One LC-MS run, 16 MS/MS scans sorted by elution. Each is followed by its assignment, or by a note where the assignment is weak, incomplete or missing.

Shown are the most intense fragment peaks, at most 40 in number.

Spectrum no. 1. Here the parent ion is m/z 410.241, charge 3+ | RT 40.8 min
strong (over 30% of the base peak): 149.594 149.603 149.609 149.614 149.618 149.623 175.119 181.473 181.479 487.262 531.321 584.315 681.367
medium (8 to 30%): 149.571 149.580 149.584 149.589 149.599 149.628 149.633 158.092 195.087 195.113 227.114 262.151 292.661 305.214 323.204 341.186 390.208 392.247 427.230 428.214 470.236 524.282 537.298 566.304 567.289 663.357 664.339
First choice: [+304.2071]-SRPPPAGSR
Confidence: confident
Monoisotopic mass: 1227.7009 Da
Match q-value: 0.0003
Peak labels: 158.092 -> y1-NH3 | 175.119 -> y1 | 195.113 -> internal-PP | 262.151 -> y2 | 292.661 -> y6++ | 305.214 -> intact tag | 323.204 -> b3++ | 341.186 -> y7++ | 390.208 -> y4 | 392.247 -> b1 | 470.236 -> y5-NH3 | 487.262 -> y5 | 531.321 -> b2-NH3 | 566.304 -> y6-H2O | 567.289 -> y6-NH3 | 584.315 -> y6 | 663.357 -> y7-H2O | 664.339 -> y7-NH3 | 681.367 -> y7

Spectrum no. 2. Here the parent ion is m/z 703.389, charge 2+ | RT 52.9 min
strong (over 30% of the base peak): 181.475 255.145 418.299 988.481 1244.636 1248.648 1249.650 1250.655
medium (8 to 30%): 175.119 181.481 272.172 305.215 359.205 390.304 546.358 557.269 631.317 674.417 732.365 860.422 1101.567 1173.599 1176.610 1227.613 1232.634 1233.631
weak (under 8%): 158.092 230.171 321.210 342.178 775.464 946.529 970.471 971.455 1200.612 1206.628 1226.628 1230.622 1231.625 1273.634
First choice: [+304.2071]-IQQTGNTSPR
Confidence: confident
Monoisotopic mass: 1404.7646 Da
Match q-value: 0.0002
Peak labels: 158.092 -> y1-NH3 | 175.119 -> y1 | 255.145 -> y2-NH3 | 272.172 -> y2 | 305.215 -> intact tag | 342.178 -> y3-NH3 | 359.205 -> y3 | 390.304 -> a1 | 418.299 -> b1 | 546.358 -> b2 | 557.269 -> y5-NH3 | 631.317 -> y6 | 674.417 -> b3 | 732.365 -> y7 | 775.464 -> b4 | 860.422 -> y8 | 946.529 -> b6 | 970.471 -> y9-H2O | 971.455 -> y9-NH3 | 988.481 -> y9

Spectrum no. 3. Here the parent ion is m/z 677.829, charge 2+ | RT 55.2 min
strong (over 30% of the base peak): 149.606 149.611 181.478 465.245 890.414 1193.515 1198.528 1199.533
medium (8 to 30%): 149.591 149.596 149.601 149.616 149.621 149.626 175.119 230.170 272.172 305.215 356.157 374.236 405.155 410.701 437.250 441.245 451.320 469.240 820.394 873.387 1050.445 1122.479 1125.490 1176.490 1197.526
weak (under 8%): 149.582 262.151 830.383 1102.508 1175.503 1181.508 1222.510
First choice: [+304.2071]-C[+57.0215]PSNGLC[+57.0215]SR
Confidence: confident
Monoisotopic mass: 1353.6454 Da
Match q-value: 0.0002
Peak labels: 175.119 -> y1 | 262.151 -> y2 | 305.215 -> intact tag | 356.157 -> internal-PSNG | 405.155 -> y3-NH3 | 437.250 -> a1 | 465.245 -> b1 | 469.240 -> internal-PSNGL | 820.394 -> b5 | 873.387 -> y8-NH3 | 890.414 -> y8

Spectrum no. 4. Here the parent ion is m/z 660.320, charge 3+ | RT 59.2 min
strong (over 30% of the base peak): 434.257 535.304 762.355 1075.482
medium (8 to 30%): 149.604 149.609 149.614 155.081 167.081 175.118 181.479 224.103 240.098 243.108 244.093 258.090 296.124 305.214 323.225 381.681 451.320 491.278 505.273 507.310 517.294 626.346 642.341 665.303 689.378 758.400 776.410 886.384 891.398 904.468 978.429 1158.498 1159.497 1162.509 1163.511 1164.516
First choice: [+304.2071]-ETPGSQPSEPC[+57.0215]SGVSR
Confidence: confident
Monoisotopic mass: 1977.9387 Da
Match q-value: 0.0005
Peak labels: 155.081 -> internal-PG | 175.118 -> y1 | 258.090 -> internal-PC[+57.0215] | 305.214 -> intact tag | 381.681 -> y7++ | 434.257 -> b1 | 505.273 -> y5 | 507.310 -> a2 | 517.294 -> b2-H2O | 535.304 -> b2 | 665.303 -> y6 | 689.378 -> b4 | 758.400 -> b5-H2O | 762.355 -> y7 | 776.410 -> b5 | 891.398 -> y8 | 904.468 -> b6 | 978.429 -> y9 | 1075.482 -> y10

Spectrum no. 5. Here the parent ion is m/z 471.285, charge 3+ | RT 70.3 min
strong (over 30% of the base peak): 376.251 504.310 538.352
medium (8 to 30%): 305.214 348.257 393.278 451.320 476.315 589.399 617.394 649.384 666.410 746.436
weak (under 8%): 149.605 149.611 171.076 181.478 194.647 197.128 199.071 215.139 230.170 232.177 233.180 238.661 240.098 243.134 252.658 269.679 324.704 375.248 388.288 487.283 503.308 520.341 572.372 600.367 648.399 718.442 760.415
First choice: [+304.2071]-AQLEQSK[+304.2071]
Confidence: confident
Monoisotopic mass: 1410.8328 Da
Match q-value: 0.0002
Peak labels: 215.139 -> internal-LE-CO | 243.134 -> internal-LE | 269.679 -> y2++ | 305.214 -> intact tag | 324.704 -> y3-H2O++ | 348.257 -> a1 | 376.251 -> b1 | 451.320 -> y1 | 476.315 -> a2 | 487.283 -> b2-NH3 | 504.310 -> b2 | 520.341 -> y2-H2O | 538.352 -> y2 | 589.399 -> a3 | 600.367 -> b3-NH3 | 617.394 -> b3 | 648.399 -> y3-H2O | 649.384 -> y3-NH3 | 666.410 -> y3 | 718.442 -> a4 | 746.436 -> b4

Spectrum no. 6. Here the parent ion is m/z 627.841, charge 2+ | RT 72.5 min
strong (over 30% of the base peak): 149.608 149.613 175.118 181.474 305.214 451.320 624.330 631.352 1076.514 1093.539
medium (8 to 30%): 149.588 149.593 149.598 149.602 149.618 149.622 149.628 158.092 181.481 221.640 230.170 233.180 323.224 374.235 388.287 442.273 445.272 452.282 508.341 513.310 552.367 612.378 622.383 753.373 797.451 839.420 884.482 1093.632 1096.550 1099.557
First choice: [+304.2071]-FGDSQQLR
Confidence: confident
Monoisotopic mass: 1253.6689 Da
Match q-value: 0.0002
Peak labels: 158.092 -> y1-NH3 | 175.118 -> y1 | 305.214 -> intact tag | 452.282 -> b1 | 624.330 -> b3 | 631.352 -> y5 | 839.420 -> b5

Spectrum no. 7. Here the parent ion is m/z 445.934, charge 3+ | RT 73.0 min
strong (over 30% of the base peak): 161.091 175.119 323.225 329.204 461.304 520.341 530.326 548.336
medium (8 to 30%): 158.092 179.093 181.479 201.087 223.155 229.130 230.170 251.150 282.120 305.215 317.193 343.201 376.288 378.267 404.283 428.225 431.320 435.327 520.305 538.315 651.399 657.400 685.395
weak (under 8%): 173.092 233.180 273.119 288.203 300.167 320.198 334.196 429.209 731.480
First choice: [+304.2071]-AATHAEK[+304.2071]
Confidence: tentative
Peak labels: 305.215 -> intact tag | 317.193 -> y3-H2O++ | 334.196 -> b4-H2O++ | 343.201 -> b4++ | 520.341 -> a3 | 530.326 -> b3-H2O | 548.336 -> b3 | 651.399 -> y3 | 657.400 -> a4 | 685.395 -> b4

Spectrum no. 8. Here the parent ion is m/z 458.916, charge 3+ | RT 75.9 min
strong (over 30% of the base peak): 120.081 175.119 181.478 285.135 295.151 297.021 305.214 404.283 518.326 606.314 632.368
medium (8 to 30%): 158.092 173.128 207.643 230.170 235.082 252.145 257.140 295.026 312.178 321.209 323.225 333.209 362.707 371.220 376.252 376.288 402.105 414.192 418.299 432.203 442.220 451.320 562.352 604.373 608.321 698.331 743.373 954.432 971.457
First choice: [+304.2071]-VNNHFFHR
Confidence: confident
Monoisotopic mass: 1373.7277 Da
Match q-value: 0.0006
Peak labels: 120.081 -> immonium F | 158.092 -> y1-NH3 | 175.119 -> y1 | 257.140 -> internal-HF-CO | 285.135 -> internal-HF | 295.151 -> y2-NH3 | 305.214 -> intact tag | 312.178 -> y2 | 376.288 -> a1 | 404.283 -> b1 | 432.203 -> internal-HFF | 442.220 -> y3-NH3 | 518.326 -> b2 | 604.373 -> a3 | 606.314 -> y4 | 632.368 -> b3 | 743.373 -> y5 | 954.432 -> y7-NH3 | 971.457 -> y7

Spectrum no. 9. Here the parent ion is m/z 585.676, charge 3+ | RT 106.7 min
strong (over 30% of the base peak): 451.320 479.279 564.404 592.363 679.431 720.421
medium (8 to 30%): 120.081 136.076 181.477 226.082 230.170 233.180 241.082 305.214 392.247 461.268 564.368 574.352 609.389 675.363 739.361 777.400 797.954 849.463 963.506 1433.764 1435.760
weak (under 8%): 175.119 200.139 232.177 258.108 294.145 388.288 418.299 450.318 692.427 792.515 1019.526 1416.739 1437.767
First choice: [+304.2071]-SSLQENLDLK[+304.2071]
Confidence: confident
Monoisotopic mass: 1754.0071 Da
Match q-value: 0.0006
Peak labels: 258.108 -> internal-QE | 305.214 -> intact tag | 392.247 -> b1 | 451.320 -> y1 | 461.268 -> b2-H2O | 479.279 -> b2 | 564.368 -> a3 | 564.404 -> y2 | 574.352 -> b3-H2O | 592.363 -> b3 | 679.431 -> y3 | 692.427 -> a4 | 720.421 -> b4 | 792.515 -> y4 | 849.463 -> b5 | 963.506 -> b6

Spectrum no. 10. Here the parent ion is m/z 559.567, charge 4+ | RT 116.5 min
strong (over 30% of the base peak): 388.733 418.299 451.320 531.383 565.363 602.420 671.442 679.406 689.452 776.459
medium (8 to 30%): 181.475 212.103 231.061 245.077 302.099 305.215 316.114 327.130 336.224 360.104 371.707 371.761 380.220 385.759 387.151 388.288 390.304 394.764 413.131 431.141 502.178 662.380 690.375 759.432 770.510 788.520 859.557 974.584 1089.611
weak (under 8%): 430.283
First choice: [+304.2071]-LIASVADDEAAVPNNK[+304.2071]
Confidence: confident
Monoisotopic mass: 2234.2404 Da
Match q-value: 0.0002
Peak labels: 212.103 -> internal-PN | 231.061 -> internal-DD | 245.077 -> internal-DE | 302.099 -> internal-ADD | 305.215 -> intact tag | 316.114 -> internal-DEA | 360.104 -> internal-DDE | 380.220 -> y4-NH3++ | 387.151 -> internal-DEAA | 388.733 -> y4++ | 390.304 -> a1 | 418.299 -> b1 | 431.141 -> internal-ADDE | 451.320 -> y1 | 531.383 -> b2 | 565.363 -> y2 | 602.420 -> b3 | 662.380 -> y3-NH3 | 671.442 -> b4-H2O | 679.406 -> y3 | 689.452 -> b4 | 759.432 -> y4-NH3 | 770.510 -> b5-H2O | 776.459 -> y4 | 788.520 -> b5 | 859.557 -> b6 | 974.584 -> b7 | 1089.611 -> b8

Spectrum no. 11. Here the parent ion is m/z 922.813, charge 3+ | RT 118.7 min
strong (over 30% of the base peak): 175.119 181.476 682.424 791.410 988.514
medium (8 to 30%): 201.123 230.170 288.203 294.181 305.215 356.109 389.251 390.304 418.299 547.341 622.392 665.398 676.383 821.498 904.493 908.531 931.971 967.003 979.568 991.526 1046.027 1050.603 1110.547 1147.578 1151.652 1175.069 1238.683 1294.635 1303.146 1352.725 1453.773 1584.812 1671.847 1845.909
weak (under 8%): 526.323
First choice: [+304.2071]-LEEDISSSMTNSTAASRPPVTLR
Confidence: fairly confident
Monoisotopic mass: 2765.4190 Da
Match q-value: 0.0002
Peak labels: 175.119 -> y1 | 201.123 -> internal-IS | 288.203 -> y2 | 294.181 -> internal-PPV | 305.215 -> intact tag | 389.251 -> y3 | 390.304 -> a1 | 418.299 -> b1 | 547.341 -> b2 | 665.398 -> y6-NH3 | 676.383 -> b3 | 682.424 -> y6 | 791.410 -> b4 | 821.498 -> y7-NH3 | 904.493 -> b5 | 908.531 -> y8-NH3 | 931.971 -> y18++ | 979.568 -> y9-NH3 | 988.514 -> y19++ | 991.526 -> b6 | 1046.027 -> y20++ | 1050.603 -> y10-NH3 | 1110.547 -> y21++ | 1147.578 -> b8-H2O | 1151.652 -> y11-NH3 | 1175.069 -> y22++ | 1238.683 -> y12-NH3 | 1352.725 -> y13-NH3 | 1453.773 -> y14-NH3 | 1584.812 -> y15-NH3 | 1671.847 -> y16-NH3 | 1845.909 -> y18-NH3

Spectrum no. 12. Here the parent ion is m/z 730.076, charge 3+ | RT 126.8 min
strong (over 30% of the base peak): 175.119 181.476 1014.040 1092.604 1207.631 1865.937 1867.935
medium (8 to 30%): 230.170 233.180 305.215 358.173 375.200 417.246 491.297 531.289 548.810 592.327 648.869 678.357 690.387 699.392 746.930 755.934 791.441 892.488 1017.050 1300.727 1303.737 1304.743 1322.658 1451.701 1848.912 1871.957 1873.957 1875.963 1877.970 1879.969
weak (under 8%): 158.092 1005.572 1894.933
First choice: [+304.2071]-K[+304.2071]EDDSLTIFGVAER
Confidence: confident
Monoisotopic mass: 2187.2032 Da
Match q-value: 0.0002
Peak labels: 158.092 -> y1-NH3 | 175.119 -> y1 | 305.215 -> intact tag | 358.173 -> y3-NH3 | 375.200 -> y3 | 491.297 -> b3++ | 531.289 -> y5 | 548.810 -> b4++ | 592.327 -> b5++ | 648.869 -> b6++ | 678.357 -> y6 | 690.387 -> b7-H2O++ | 699.392 -> b7++ | 746.930 -> b8-H2O++ | 755.934 -> b8++ | 791.441 -> y7 | 892.488 -> y8 | 1005.572 -> y9 | 1092.604 -> y10 | 1207.631 -> y11 | 1322.658 -> y12 | 1451.701 -> y13

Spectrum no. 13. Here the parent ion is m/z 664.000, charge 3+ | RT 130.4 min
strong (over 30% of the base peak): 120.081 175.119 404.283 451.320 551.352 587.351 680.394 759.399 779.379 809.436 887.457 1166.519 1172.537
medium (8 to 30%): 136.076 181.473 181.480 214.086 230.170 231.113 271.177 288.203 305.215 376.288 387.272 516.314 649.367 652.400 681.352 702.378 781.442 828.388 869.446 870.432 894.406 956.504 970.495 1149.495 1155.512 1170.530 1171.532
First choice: [+304.2071]-VFEEFM[+15.9949]QGDAEVLR
Confidence: confident
Monoisotopic mass: 1988.9838 Da
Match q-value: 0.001
Peak labels: 120.081 -> immonium F | 175.119 -> y1 | 271.177 -> y2-NH3 | 288.203 -> y2 | 305.215 -> intact tag | 376.288 -> a1 | 387.272 -> y3 | 404.283 -> b1 | 516.314 -> y4 | 551.352 -> b2 | 587.351 -> y5 | 652.400 -> a3 | 680.394 -> b3 | 702.378 -> y6 | 759.399 -> y7 | 781.442 -> a4 | 809.436 -> b4 | 869.446 -> y8-H2O | 870.432 -> y8-NH3 | 887.457 -> y8 | 956.504 -> b5 | 970.495 -> y9-CH4SO

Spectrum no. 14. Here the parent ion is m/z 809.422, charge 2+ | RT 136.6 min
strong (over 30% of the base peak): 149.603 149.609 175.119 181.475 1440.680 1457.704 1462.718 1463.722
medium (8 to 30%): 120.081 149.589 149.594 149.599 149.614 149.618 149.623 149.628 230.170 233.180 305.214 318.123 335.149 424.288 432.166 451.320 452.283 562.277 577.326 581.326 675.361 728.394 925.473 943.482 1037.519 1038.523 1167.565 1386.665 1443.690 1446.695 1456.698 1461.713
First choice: [+304.2071]-FEFQSLLNC[+57.0215]R
Confidence: confident
Monoisotopic mass: 1616.8306 Da
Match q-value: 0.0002
Peak labels: 120.081 -> immonium F | 175.119 -> y1 | 305.214 -> intact tag | 318.123 -> y2-NH3 | 335.149 -> y2 | 424.288 -> a1 | 432.166 -> y3-NH3 | 452.283 -> b1 | 562.277 -> y4 | 581.326 -> b2 | 675.361 -> y5 | 728.394 -> b3 | 925.473 -> b5-H2O | 943.482 -> b5 | 1037.519 -> y8

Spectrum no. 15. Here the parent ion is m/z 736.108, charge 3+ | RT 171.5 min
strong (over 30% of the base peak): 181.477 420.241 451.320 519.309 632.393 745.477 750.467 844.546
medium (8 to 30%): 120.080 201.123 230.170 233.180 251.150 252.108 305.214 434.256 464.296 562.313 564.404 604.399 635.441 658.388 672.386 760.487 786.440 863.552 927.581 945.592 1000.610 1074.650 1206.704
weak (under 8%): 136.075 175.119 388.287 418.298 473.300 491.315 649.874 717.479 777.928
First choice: [+304.2071]-DVLLVTFNHLDAIK[+304.2071]
Confidence: confident
Monoisotopic mass: 2205.3018 Da
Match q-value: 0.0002
Peak labels: 120.080 -> immonium F | 201.123 -> internal-VT | 251.150 -> internal-HL | 252.108 -> internal-NH | 305.214 -> intact tag | 420.241 -> b1 | 451.320 -> y1 | 491.315 -> a2 | 519.309 -> b2 | 564.404 -> y2 | 604.399 -> a3 | 632.393 -> b3 | 635.441 -> y3 | 672.386 -> b9++ | 717.479 -> a4 | 745.477 -> b4 | 750.467 -> y4 | 777.928 -> b11-NH3++ | 786.440 -> b11++ | 844.546 -> b5 | 863.552 -> y5 | 927.581 -> b6-H2O | 945.592 -> b6 | 1000.610 -> y6 | 1074.650 -> b7-H2O | 1206.704 -> b8

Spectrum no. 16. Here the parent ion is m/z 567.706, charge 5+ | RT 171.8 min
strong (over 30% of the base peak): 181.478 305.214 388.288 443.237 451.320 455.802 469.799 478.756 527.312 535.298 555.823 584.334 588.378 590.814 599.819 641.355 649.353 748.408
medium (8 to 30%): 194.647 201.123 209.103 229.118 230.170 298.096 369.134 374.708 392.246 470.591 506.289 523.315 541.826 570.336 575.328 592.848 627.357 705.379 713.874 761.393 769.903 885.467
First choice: [+304.2071]-SNK[+304.2071]NGGNQEVEIAHC[+57.0215]HK[+304.2071]
Confidence: confident
Monoisotopic mass: 2833.5075 Da
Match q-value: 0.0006
Peak labels: 201.123 -> internal-EV-CO | 209.103 -> internal-AH | 229.118 -> internal-EV | 298.096 -> internal-HC[+57.0215] | 305.214 -> intact tag | 369.134 -> internal-AHC[+57.0215] | 374.708 -> y3++ | 392.246 -> b1 | 443.237 -> y4++ | 451.320 -> y1 | 469.799 -> b3++ | 478.756 -> y5++ | 506.289 -> b2 | 535.298 -> y6++ | 575.328 -> b6-NH3++ | 588.378 -> y2 | 590.814 -> y7-H2O++ | 599.819 -> y7++ | 649.353 -> y8++ | 713.874 -> y9++ | 748.408 -> y3 | 885.467 -> y4

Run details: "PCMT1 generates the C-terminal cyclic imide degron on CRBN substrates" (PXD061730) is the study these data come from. The study covers Homo sapiens and Mus musculus. The study tests whether the enzyme PCMT1 forms the C-terminal cyclic imide degron recognised by cereblon (CRBN), and how PCMT1 and CRBN regulate substrates such as GLUL and PPA1. The deposited runs are high-pH fractions of one TMT-multiplexed proteome of hippocampus from wild-type and Crbn knockout mice, with 4 mice per genotype. Experimental condition: run type: fraction series; material: hippocampus; tmt channels: wild type and Crbn knockout mice (4 each); fraction: 4. The protease here was trypsin. How were the spectra acquired? On Orbitrap Eclipse, using HCD.